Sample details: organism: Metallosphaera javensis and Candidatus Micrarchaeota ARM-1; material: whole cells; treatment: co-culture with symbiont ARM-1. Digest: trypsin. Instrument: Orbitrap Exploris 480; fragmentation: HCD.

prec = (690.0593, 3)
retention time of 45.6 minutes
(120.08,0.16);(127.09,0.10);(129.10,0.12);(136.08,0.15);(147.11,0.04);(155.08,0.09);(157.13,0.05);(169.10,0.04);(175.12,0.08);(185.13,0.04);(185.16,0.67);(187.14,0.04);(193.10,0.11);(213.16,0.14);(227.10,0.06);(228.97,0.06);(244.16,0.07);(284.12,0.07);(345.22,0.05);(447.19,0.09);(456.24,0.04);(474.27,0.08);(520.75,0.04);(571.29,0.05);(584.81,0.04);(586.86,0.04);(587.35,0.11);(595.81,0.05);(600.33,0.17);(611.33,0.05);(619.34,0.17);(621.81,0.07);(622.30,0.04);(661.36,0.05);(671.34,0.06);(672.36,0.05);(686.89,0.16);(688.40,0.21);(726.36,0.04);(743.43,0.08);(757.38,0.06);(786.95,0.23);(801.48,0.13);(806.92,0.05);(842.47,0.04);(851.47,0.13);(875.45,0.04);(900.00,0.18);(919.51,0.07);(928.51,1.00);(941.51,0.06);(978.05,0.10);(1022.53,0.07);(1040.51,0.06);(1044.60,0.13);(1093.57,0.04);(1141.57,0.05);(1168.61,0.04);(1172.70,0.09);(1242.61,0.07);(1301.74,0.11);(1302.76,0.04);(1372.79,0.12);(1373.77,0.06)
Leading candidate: LVGPESLAEKDKLTLEVAR
Confidence: 99%
Other contenders: none close
Mods: none; Molecular formula: C91H158N24O30; Monoisotopic mass: 2067.1576 Da; Explained intensity: 69%; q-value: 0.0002; Order not fixed by the main ion series: D11-K12, V17-A18
Marked peaks:
127.09  int(GP-CO)
155.08  int(GP)
157.13  int(LA-CO)
175.12  y1
185.13  int(LA)
185.16  a2
213.16  b2
227.10  int(PE)
284.12  int(GPE)
345.22  y3
474.27  y4
586.86  y10(2+)
587.35  y5
600.33  y16(3+)
619.34  y17(3+)
686.89  y12(2+)
688.40  y6
743.43  y13(2+)
786.95  y14(2+)
801.48  y7
842.47  y15-H2O(2+)
851.47  y15(2+)
900.00  y16(2+)
919.51  y17-H2O(2+)
928.51  y17(2+)
978.05  y18(2+)
1044.60  y9
1172.70  y10
1301.74  y11
1372.79  y12